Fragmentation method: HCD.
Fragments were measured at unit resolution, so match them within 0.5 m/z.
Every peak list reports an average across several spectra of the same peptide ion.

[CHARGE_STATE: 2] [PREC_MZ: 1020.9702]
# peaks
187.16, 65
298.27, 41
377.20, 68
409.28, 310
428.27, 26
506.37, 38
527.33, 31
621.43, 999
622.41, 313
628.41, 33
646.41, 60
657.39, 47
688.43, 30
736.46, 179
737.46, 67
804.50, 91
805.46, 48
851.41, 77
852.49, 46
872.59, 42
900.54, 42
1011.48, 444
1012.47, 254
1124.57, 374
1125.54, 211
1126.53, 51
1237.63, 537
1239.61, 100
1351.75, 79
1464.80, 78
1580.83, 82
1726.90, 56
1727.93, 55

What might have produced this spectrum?
1. AGSVFDNILIC[Carbamidomethyl]DDPDYAR - 0.99

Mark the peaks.
298.27 -> b4-NH3, 409.28 -> y3, 506.37 -> y4-H2O, 621.43 -> y5, 622.41 -> y5 isotope, 736.46 -> y6, 737.46 -> y6 isotope, 804.50 -> b8, 805.46 -> b8 isotope, 851.41 -> y7, 852.49 -> y7 isotope, 900.54 -> b9-NH3, 1011.48 -> y8, 1012.47 -> y8 isotope, 1124.57 -> y9, 1125.54 -> y9 isotope, 1237.63 -> y10, 1464.80 -> y12, 1726.90 -> y14, 1727.93 -> y14 isotope

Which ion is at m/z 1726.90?
m/z 1726.90 is assigned as y14, that is, the last 14 residues (FDNILICDDPDYAR), charge 1+.

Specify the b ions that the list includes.
b8.

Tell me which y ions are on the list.
y3, y5, y6, y7, y8, y9, y10, y12 and y14.